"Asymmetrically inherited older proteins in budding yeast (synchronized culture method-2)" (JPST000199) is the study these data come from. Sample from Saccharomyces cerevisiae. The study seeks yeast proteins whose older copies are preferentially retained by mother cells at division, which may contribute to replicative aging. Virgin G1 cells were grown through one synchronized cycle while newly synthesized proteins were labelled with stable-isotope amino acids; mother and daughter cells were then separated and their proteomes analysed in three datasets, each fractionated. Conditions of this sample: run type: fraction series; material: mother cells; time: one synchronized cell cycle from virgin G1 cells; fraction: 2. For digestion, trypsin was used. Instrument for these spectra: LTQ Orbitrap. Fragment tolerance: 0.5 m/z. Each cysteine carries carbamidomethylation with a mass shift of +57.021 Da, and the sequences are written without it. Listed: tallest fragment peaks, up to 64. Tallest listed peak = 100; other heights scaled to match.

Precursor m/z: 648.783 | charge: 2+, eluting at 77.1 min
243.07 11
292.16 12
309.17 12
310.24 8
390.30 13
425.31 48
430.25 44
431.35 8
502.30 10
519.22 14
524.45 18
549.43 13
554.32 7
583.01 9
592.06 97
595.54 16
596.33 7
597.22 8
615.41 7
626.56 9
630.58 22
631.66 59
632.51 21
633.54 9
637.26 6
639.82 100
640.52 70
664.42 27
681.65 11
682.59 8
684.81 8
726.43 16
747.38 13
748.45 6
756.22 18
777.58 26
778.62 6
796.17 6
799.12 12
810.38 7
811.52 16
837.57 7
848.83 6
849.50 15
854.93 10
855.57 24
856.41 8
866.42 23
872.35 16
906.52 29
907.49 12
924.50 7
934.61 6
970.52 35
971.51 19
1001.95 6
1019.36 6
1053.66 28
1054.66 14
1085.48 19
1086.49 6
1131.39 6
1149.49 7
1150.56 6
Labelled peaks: y3 +FMK = 425.31; y4 +V = 524.45; y5 +A = 595.54; y6 +M = 726.43; y7 +E = 855.57; y8 +D = 970.52; y9 +D = 1085.48; y10++ +P = 592.06; b8 = 872.35; b9 +F = 1019.36; y7-H2O = 837.57; b3-H2O = 309.17; b5-NH3 = 554.32; b7-NH3 = 756.22; prec-H2O++ = 639.82; y7 isotope = 856.41; y8 isotope = 971.51; y9 isotope = 1086.49
Sequence: NPDDEMAVFMK (confident)
Molecular formula: C55H85N13O19S2
Calculated monoisotopic mass: 1295.5526 Da
Share of listed intensity explained: 41%
Bond coverage: 9 of 10
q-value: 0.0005
Source protein: ATP-dependent RNA helicase DBP10 (DBP10, Q12389)
Location: 694-704
Organism: Saccharomyces cerevisiae
Neutral mass: 1295.551 Da